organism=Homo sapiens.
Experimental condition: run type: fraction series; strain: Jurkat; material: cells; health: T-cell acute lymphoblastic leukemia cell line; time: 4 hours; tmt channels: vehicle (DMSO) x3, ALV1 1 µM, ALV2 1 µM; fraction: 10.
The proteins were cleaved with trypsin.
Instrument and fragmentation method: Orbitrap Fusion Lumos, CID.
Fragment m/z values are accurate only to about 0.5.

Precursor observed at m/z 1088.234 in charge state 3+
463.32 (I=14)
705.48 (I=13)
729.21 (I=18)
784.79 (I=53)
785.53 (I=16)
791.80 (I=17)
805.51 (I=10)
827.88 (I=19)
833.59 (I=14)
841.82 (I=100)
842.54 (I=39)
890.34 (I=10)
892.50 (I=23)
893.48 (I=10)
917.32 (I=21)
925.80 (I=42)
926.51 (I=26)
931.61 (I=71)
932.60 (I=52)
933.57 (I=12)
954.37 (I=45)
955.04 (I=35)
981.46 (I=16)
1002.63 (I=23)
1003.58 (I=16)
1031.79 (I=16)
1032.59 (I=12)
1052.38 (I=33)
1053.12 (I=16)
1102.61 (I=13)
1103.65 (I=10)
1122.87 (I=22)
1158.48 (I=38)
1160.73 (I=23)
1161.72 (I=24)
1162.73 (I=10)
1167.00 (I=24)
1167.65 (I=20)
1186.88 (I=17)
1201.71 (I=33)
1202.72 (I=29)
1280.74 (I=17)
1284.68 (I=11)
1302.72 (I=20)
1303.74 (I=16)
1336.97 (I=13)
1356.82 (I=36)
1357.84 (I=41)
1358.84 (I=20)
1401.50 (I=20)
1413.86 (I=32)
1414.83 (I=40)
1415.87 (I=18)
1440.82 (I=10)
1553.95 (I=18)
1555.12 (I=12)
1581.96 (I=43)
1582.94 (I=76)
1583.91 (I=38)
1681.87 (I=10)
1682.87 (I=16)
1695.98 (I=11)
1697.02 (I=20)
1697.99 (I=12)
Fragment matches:
y2+: 463.32
y4+: 705.48
y6+: 931.61
y7+: 1002.63
y9+: 1160.73
y11+: 1356.82
y12+: 1413.86
y14+: 1581.96
y14++: 791.80
y15+: 1695.98
y17++: 981.46
y18++: 1031.79
b5+: 805.51
b6+: 892.50
b8+: 1102.61
b9+: 1201.71
b10+: 1302.72
b12++: 784.79
b13+: 1681.87
b13++: 841.82
b14++: 890.34
b15++: 925.80
b16++: 954.37
b18++: 1052.38
b21++: 1167.00
b10-H2O+: 1284.68
b6+ M+1: 893.48
y6+ M+1: 932.60
y7+ M+1: 1003.58
b8+ M+1: 1103.65
b9+ M+1: 1202.72
b10+ M+1: 1303.74
Best candidate: [TMT6plex]-SEEETSPLVTHQNPAGPVASAPELESK[TMT6plex]
Confidence: high, 99%
PTMs: a TMT 6/10/11-plex tag on the N-terminus and a TMT 6/10/11-plex tag on K27 | Calculated monoisotopic mass: 3261.6771 Da | Bonds covered: 15 of 26 | Source protein: Neutral amino acid transporter A (SLC1A4, P43007) | Residues: 502-528 | Organism: Homo sapiens | Measured neutral mass: 3261.680 Da | Order taken from the database: S1-T5, P7-L8, H11-Q12, P17-V18, A19-S20, P22-E23, L24-E25, S26-K27